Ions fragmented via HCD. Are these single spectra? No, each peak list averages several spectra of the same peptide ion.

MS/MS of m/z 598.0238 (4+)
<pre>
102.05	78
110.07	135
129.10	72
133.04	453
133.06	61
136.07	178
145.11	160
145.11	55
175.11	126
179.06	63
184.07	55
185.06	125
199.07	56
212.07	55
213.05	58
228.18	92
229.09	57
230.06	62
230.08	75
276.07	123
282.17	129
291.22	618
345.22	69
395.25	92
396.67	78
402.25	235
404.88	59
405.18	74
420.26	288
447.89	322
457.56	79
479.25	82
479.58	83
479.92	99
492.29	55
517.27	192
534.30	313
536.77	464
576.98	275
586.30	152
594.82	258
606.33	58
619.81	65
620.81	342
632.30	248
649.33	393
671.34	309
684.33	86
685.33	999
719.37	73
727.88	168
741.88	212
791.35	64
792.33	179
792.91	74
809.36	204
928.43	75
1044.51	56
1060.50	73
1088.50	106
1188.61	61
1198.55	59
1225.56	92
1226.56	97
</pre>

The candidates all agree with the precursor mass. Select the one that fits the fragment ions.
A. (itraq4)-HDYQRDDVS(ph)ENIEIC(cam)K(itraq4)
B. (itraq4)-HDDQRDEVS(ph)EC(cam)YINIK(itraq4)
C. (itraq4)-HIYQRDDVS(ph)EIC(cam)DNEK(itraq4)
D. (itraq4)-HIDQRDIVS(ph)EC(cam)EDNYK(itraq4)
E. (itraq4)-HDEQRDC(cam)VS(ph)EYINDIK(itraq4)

Choice C, (itraq4)-HIYQRDDVS(ph)EIC(cam)DNEK(itraq4). Matched b and y ions: 3 for A, 2 for B, 11 for C, 3 for D and 2 for E.

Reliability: 99%
Fragment annotation: 102.05 Imm-E | 110.07 Imm-H | 133.04 Imm-C(cam) | 136.07 Imm-Y | 145.11 cleaved tag | 230.08 int. DN | 276.07 int. C(cam)D | 282.17 b1 | 291.22 y1 | 395.25 b2 | 396.67 y5-NH3 2+ | 402.25 y2-H2O | 405.18 y5 2+ | 420.26 y2 | 479.25 b6 2+ | 517.27 y3-NH3 | 534.30 y3 | 536.77 b7 2+ | 586.30 b8 2+ | 620.81 b9-H3PO4 2+ | 632.30 y4-NH3 | 649.33 y4 | 685.33 b10-H3PO4 2+ | 741.88 b11-H3PO4 2+ | 791.35 y5-H2O | 792.33 y5-NH3 | 809.36 y5